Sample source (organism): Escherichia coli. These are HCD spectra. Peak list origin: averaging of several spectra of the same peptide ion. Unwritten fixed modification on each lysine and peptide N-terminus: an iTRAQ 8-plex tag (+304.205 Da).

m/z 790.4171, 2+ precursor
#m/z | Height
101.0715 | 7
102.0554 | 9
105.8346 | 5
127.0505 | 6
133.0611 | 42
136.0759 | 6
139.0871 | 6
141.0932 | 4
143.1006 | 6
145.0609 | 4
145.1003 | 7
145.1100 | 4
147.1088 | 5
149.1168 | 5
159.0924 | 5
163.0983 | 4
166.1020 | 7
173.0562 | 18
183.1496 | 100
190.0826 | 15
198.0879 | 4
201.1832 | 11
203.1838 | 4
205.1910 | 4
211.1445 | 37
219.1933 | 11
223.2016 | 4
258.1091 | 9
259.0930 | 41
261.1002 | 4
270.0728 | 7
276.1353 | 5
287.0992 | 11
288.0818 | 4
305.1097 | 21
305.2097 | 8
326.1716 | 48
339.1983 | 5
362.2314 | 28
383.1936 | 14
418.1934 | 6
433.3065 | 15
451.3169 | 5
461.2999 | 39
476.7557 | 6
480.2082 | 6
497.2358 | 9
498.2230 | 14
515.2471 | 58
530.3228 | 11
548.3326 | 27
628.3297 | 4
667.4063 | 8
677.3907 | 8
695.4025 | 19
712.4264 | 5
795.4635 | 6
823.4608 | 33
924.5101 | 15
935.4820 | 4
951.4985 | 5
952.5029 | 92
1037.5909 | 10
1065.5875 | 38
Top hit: GVSFQELPIDGN
How sure: 99%
Modified residues: only the fixed ones | Molecular formula: C63[13C]7H110N17[15N]O23 | Theoretical neutral mass: 1578.8196 Da | Share of listed intensity explained: 80% | Bonds covered: 11 of 11 | Taxon: Escherichia coli
Fragment ions: y(1) at 133.0611 | y(2) at 190.0826 | y(3) at 305.1097 | y(4) at 418.1934 | y(5) at 515.2471 | y(6) at 628.3297 | b(1) at 362.2314 | b(2) at 461.2999 | b(3) at 548.3326 | b(4) at 695.4025 | b(5) at 823.4608 | b(6) at 952.5029 | b(7) at 1065.5875 | y(2)-NH3 at 173.0562 | y(3)-H2O at 287.0992 | y(3)-NH3 at 288.0818 | y(5)-H2O at 497.2358 | y(5)-NH3 at 498.2230 | b(3)-H2O at 530.3228 | b(4)-H2O at 677.3907 | b(6)-NH3 at 935.4820 | a(2) at 433.3065 | a(4) at 667.4063 | a(5) at 795.4635 | a(6) at 924.5101 | a(7) at 1037.5909 | int(LP-CO) at 183.1496 | int(LP) at 211.1445 | int(QE) at 258.1091 | int(FQ) at 276.1353 | int(PID) at 326.1716 | int(PIDG) at 383.1936 | Imm-Q at 101.0715 | Imm-E at 102.0554 | whole tag at 305.2097